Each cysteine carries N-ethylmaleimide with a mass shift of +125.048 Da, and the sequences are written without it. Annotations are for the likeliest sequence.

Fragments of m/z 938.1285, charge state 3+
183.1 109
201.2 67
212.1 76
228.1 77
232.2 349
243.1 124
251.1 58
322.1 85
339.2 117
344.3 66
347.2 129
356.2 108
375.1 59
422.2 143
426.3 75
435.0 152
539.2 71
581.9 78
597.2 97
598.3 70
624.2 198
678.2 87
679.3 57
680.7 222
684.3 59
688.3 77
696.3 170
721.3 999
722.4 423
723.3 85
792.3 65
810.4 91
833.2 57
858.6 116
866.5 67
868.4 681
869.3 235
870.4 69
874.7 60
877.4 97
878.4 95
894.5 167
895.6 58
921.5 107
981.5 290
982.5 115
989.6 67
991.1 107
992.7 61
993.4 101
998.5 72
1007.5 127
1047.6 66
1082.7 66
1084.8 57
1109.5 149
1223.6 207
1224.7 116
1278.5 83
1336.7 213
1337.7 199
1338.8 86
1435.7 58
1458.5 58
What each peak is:
y(2) 232.2
y(3) 347.2
y(6) 624.2
y(7) 721.3
y(8) 868.4
y(9) 981.5
y(10) 1109.5
y(11) 1223.6
y(12) 1336.7
y(13) 1435.7
b(2) 251.1
b(3) 322.1
b(5) 597.2
b(6) 696.3
b(7) 810.4
b(6)-H2O 678.2
b(7)-H2O 792.3
b(8)-NH3 921.5
a(9) 1007.5
y(7) 13C 722.4
y(8) 13C 869.3
y(9) 13C 982.5
y(11) 13C 1224.7
y(12) 13C 1337.7
Interpretation: SYAM[Oxidation]QVNQPLQTVLNQLFPGYGN[Deamidated]GR - almost certain
PTMs: oxidation on M4 and deamidation on N23 | Molecular formula: C124H190N34O39S | Monoisotopic mass: 2811.3650 Da | Precursor error: -0.5 ppm | Matched intensity: 60% | Protein's organism: Homo sapiens

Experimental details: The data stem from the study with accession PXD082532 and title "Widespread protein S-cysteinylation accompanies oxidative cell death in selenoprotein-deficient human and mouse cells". The study covers Homo sapiens and Mus musculus. Recorded for this sample: extract: in-gel tryptic digest. Digested with trypsin. Fragmentation: HCD; instrument: Orbitrap Fusion Lumos. Fragment masses are of low resolution, good to about 0.5 m/z.